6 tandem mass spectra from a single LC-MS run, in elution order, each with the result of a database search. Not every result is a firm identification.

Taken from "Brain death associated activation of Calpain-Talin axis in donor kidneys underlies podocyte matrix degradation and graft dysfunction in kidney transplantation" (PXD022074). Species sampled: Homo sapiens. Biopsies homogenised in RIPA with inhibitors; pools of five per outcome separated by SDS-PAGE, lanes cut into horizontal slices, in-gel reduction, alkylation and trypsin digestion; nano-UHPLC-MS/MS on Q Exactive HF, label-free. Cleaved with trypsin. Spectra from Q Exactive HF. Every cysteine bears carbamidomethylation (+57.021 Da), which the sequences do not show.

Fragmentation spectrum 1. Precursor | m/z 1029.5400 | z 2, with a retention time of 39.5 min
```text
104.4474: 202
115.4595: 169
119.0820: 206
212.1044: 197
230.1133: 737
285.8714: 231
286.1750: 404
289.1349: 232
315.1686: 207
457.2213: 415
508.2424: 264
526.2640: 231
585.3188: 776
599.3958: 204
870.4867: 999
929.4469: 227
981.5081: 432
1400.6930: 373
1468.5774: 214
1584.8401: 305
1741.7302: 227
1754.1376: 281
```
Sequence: TQGSVALSVTQDPACKKPLG selected as M+1, probability 90%
Peaks accounted for: y8+ = 870.4867 | PACKK internal = 585.3188 | b2+ = 230.1133 | PACK internal = 457.2213 | y3+ = 286.1750 | y15+ = 1584.8401 | CK internal = 289.1349 | b6-H2O+ = 526.2640 | GSVA internal = 315.1686 | b2-H2O+ = 212.1044

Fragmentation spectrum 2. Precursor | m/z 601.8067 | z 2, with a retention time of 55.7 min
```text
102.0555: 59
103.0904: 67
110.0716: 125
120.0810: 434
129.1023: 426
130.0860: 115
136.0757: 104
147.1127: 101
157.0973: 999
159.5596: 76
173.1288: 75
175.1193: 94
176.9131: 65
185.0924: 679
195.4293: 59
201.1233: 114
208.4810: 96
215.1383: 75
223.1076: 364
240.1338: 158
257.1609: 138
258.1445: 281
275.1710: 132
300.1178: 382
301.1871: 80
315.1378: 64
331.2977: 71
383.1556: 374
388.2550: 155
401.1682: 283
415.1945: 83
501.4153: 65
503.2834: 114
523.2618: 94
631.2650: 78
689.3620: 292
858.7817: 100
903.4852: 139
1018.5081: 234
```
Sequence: (+26)-SADTLWDIQK, probability 90%
Peaks accounted for: a2+ = 157.0973 | b2+ = 185.0924 | y1-H2O+ = 129.1023 | b3+ = 300.1178 | b4-H2O+ = 383.1556 | y5+ = 689.3620 | b4+ = 401.1682 | y2-NH3+ = 258.1445 | y8+ = 1018.5081 | y3+ = 388.2550 | y7+ = 903.4852 | y2-H2O+ = 257.1609 | y2+ = 275.1710 | y1-NH3+ = 130.0860 | y4+ = 503.2834 | y1+ = 147.1127 | LWD internal = 415.1945 | TL internal = 215.1383

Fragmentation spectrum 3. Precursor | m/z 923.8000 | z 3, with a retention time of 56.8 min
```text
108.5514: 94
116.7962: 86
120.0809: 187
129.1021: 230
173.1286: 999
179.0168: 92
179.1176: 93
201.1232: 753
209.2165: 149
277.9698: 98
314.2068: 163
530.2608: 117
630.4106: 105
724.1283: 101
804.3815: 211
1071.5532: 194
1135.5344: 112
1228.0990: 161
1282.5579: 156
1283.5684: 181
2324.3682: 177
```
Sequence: SLISMDEINKQLIFTTEDN(deam)GKENK selected as M+1, probability 25% or SLISMDEINKQLIFTTEDNGKENK selected as M+2, probability 10% or SLISMDEIN(deam)KQLIFTTEDNGKENK selected as M+1, probability 10% or SLISMDEINKQLIFTTEDNGKEN(deam)K selected as M+1, probability 5%
Either deamidation, or the instrument picked a heavier isotope.
Peaks accounted for, taking the likeliest candidate: a2+ = 173.1286 | b2+ = 201.1232 | y1-H2O+ = 129.1021 | immonium F = 120.0809 | y11+ = 1283.5684 | b3+ = 314.2068 | y21++ = 1228.0990

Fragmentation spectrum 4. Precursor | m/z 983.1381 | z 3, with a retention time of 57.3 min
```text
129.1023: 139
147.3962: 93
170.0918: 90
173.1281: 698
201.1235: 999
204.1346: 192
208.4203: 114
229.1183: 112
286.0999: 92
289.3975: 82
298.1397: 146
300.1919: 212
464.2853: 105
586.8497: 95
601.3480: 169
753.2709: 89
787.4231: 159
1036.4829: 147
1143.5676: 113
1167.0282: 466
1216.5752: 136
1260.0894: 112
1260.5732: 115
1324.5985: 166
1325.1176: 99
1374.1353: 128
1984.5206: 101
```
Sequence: SLVESVSSSPN(deam)KESNEEEQVWHFLGK, probability 40% or SLVESVSSSPNKESN(deam)EEEQVWHFLGK, probability 35% or SLVESVSSSPNKESNEEEQ(deam)VWHFLGK, probability 10%
Positional isomers that this scan does not fully resolve.
Peaks accounted for, taking the likeliest candidate: b2+ = 201.1235 | a2+ = 173.1281 | y20++ = 1167.0282 | b3+ = 300.1919 | y2+ = 204.1346 | y5+ = 601.3480 | y23++ = 1324.5985 | y6+ = 787.4231 | y17++ = 1036.4829 | y1-H2O+ = 129.1023 | y21++ = 1216.5752 | y24++ = 1374.1353 | VE internal = 229.1183 | y22++ = 1260.0894 | y4+ = 464.2853

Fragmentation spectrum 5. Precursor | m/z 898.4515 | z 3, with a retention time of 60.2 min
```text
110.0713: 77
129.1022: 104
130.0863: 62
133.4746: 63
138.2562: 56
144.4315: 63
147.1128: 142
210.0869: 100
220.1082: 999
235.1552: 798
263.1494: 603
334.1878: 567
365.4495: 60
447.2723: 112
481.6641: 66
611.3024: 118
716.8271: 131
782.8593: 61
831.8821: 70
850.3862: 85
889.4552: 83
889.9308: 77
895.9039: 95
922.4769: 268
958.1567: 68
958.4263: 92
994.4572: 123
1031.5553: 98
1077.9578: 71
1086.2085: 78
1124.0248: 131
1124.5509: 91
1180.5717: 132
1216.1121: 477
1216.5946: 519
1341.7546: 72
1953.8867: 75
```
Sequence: (+26)-VHAIQCDVRDPDMVQNTVSELIK, probability 35%
Peaks accounted for: a2+ = 235.1552 | b2+ = 263.1494 | b3+ = 334.1878 | y21++ = 1216.1121 | y16++ = 922.4769 | y1+ = 147.1128 | y20++ = 1180.5717 | y19++ = 1124.0248 | b12++ = 716.8271 | b17-H2O++ = 994.4572 | b4+ = 447.2723 | y1-H2O+ = 129.1022 | y9+ = 1031.5553 | b15++ = 895.9039 | b7+ = 850.3862 | immonium H = 110.0713 | b14++ = 831.8821 | y1-NH3+ = 130.0863

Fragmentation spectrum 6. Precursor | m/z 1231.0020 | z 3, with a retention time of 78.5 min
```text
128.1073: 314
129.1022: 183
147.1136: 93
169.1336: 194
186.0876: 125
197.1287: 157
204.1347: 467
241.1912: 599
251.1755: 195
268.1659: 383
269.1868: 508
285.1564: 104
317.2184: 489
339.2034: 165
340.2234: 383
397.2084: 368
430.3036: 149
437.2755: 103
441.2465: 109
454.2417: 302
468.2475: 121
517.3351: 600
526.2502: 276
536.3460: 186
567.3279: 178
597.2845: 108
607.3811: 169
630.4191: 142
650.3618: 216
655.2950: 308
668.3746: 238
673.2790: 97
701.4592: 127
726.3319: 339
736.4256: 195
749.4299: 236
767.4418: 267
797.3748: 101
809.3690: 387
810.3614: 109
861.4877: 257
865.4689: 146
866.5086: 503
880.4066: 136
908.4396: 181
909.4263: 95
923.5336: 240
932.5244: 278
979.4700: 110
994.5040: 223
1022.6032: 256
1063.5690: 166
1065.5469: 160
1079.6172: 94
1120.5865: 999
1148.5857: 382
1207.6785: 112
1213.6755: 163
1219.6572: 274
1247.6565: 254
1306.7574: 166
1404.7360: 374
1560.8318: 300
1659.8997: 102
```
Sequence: (ac)-LIAPVAEEEATVPNNKITVVGVGQVGMACAISILGK, probability 90%
Peaks accounted for: y11+ = 1120.5865 | y5+ = 517.3351 | a2+ = 241.1912 | b2+ = 269.1868 | y3+ = 317.2184 | y2+ = 204.1347 | APV internal = 268.1659 | b3+ = 340.2234 | b11-H2O+ = 1148.5857 | y14+ = 1404.7360 | PVAE internal = 397.2084 | a1+ = 128.1073 | PVAEEE internal = 655.2950 | PNNK internal = 454.2417 | y16+ = 1560.8318 | y9+ = 932.5244 | PVAEE internal = 526.2502 | y12+ = 1219.6572 | y8+ = 861.4877 | b12-H2O+ = 1247.6565 | PNNKIT internal = 668.3746 | b9+ = 994.5040 | b2-H2O+ = 251.1755 | b7+ = 736.4256 | PV-CO internal = 169.1336 | b5+ = 536.3460 | y1-H2O+ = 129.1022 | PNNKI internal = 567.3279 | b6+ = 607.3811 | y10+ = 1063.5690 | APVA internal = 339.2034 | y24++ = 1213.6755 | b10+ = 1065.5469 | PV internal = 197.1287 | y4+ = 430.3036 | b8+ = 865.4689 | y6+ = 630.4191 | y7+ = 701.4592 | GQ internal = 186.0876 | VGQ internal = 285.1564 | b4+ = 437.2755 | y17+ = 1659.8997 | y1+ = 147.1136